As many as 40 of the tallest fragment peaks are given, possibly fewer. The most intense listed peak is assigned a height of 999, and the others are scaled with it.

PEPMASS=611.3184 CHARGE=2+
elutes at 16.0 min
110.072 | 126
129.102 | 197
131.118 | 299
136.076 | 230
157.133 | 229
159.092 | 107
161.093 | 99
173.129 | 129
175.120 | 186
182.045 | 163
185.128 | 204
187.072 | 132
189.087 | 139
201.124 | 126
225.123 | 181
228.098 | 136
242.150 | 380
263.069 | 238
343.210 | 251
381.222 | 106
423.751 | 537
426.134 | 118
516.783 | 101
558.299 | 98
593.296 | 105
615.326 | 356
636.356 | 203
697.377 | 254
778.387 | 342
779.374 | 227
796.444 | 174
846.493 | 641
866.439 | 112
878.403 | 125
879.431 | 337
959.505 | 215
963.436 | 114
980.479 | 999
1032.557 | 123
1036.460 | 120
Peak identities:
- 136.076: Imm-Y
- 175.120: y1
- 225.123: b2-NH3
- 242.150: b2
- 343.210: y3
- 558.299: y5
- 615.326: y6
- 778.387: y7
- 879.431: b8
- 980.479: y9
Top candidate: LQTTYGTNAPR
Estimated probability: 99%
Also possible: none
Elemental formula: C52H84N16O18
Calculated monoisotopic mass: 1220.6149 Da
Precursor mass error: +6.0 ppm
Intensity explained: 37%
Bonds covered: 6 of 10
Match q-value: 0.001
From protein: Aflatoxin B1 aldehyde reductase member 2 (Akr7a2, Q8CG76)
Protein positions: 288-298
Species: Mus musculus
Cleavage: one end was not made by the enzyme

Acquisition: The sample was prepared from Mus musculus. Experimental condition: material: primary myoblasts; genotype: floxed control (Tnf flox); time: 2 days differentiation; extract: cytoplasmic protein fraction. Enzyme: trypsin. How were the spectra acquired? On Orbitrap Exploris 480, using HCD.